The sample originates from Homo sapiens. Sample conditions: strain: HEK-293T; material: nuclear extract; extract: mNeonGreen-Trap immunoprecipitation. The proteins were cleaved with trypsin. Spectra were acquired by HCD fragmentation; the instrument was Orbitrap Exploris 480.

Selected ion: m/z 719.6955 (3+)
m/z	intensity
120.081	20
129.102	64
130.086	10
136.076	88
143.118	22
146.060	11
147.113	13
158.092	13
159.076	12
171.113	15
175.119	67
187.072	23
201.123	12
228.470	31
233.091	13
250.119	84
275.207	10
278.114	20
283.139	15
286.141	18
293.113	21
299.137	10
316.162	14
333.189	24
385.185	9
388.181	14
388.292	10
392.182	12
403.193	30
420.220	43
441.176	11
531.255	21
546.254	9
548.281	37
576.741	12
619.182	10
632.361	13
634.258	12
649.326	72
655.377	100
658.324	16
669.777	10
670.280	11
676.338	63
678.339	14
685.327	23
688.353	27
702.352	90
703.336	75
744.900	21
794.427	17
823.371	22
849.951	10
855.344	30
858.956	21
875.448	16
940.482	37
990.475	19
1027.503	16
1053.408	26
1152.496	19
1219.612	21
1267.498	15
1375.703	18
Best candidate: NYYEVLGVTKDAGDEDLKK, probability 0.99
Modifications: none
Calculated mass: 2156.0637 Da
Mass error: +0.4 ppm
Share of listed intensity explained: 32%
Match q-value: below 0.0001
From protein: DnaJ homolog subfamily B member 14 (DNAJB14, Q8TBM8)
Observed mass: 2156.065 Da
Order not fixed by the main ion series: N1-Y2, G7-V8, T9-K10, A12-D14, E15-D16
Peak assignments: {"y1-H2O": 129.102, "y1-NH3": 130.086, "immonium Y": 136.076, "y1": 147.113, "a2": 250.119, "y2": 275.207, "b2": 278.114, "y3": 388.292, "int(YEV)": 392.182, "b3": 441.176, "y5": 632.361, "y13^2+": 688.353, "y14^2+": 744.900, "y15^2+": 794.427, "y16-H2O^2+": 849.951, "y16^2+": 858.956, "y8": 875.448, "y17^2+": 940.482, "y9": 990.475, "y11": 1219.612, "y13": 1375.703}